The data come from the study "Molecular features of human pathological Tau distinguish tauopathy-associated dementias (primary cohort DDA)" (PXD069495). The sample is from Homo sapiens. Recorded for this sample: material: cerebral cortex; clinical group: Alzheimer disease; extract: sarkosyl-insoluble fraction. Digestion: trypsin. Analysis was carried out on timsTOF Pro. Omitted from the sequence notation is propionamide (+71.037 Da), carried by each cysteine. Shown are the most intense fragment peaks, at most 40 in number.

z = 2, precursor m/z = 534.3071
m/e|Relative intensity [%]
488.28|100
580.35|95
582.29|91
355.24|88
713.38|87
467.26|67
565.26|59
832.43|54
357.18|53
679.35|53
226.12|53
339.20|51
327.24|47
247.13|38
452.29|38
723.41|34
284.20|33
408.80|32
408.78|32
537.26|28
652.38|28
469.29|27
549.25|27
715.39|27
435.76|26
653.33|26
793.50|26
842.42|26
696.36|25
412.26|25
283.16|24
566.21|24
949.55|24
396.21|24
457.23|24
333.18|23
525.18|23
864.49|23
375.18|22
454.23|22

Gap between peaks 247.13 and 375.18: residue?
Difference 128.05, in line with glutamine (Q) (residue mass 128.06).

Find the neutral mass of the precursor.
1066.600 Da = 2 × (m/z − 1.00728).

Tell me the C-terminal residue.
Leucine or isoleucine, i.e. L/I.

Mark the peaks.
247.13 is y(2) +DL | 375.18 is y(3) +Q | 488.28 is y(4) +I | 713.38 is y(6) +PQ | 284.20 is b(3) +LGL | 355.24 is b(4) +A | 452.29 is b(5) +P | 580.35 is b(6) +Q | 357.18 is y(3)-H2O | 696.36 is y(6)-NH3 | 327.24 is a(4) | 339.20 is int PQI | 467.26 is int PQIQ | 582.29 is int PQIQD

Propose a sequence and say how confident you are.
LGLAPQIQDL
Match probability: 0.95
Not ruled out: none in contention